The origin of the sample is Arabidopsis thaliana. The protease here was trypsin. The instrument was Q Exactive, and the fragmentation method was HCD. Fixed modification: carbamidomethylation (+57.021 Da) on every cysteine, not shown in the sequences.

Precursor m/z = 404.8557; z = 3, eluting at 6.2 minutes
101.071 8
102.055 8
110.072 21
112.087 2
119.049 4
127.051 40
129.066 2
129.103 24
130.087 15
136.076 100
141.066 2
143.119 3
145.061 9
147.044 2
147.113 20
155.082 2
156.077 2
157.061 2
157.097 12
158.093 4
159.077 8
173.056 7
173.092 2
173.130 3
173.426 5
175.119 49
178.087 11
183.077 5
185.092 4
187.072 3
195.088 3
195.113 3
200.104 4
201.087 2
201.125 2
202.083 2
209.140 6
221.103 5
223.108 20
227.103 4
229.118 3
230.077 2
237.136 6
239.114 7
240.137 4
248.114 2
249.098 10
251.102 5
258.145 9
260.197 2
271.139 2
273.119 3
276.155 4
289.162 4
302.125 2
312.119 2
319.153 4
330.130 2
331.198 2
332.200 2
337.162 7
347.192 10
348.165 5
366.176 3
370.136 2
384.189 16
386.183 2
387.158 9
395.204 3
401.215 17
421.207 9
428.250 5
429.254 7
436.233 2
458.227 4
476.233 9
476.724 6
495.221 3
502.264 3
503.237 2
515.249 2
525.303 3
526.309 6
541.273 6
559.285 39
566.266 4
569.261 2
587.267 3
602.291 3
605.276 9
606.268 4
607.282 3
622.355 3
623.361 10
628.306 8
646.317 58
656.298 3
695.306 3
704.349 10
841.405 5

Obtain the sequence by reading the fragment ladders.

Precursor: m/z 404.8557; charge: 3+; neutral mass: 1211.545 Da.

With water plus a proton (19.018) as the starting point, the y ladder from the C-terminus reads:
y1 147.113: +128.095 = K
y2 276.155: +129.042 = E
y3 347.192: +71.037 = A
y4 476.233: +129.041 = E
y5 605.276: +129.043 = E
y6 704.349: +99.073 = V
y7 841.405: +137.056 = H
The whole peptide (MH+) lies 371.15 above the last y ion, matching a stretch of undetermined residues

These steps get as far as (371.15 Da)HVEEAEK, leaving the gaps open.

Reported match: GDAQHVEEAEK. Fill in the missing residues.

Gap 371.15 -> GDAQ (371.144)
Peptide mass: 1211.542 Da (calculated).

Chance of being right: 99%
Fragment annotation:
147.113 → y1
276.155 → y2
347.192 → y3
476.233 → y4
605.276 → y5
704.349 → y6
841.405 → y7
421.207 → y7++
173.056 → b2
129.103 → y1-H2O
130.087 → y1-NH3
258.145 → y2-H2O
458.227 → y4-H2O
587.267 → y5-H2O
476.724 → y8-NH3++
569.261 → y10-H2O++
145.061 → a2
101.071 → imm. Q
102.055 → imm. E
110.072 → imm. H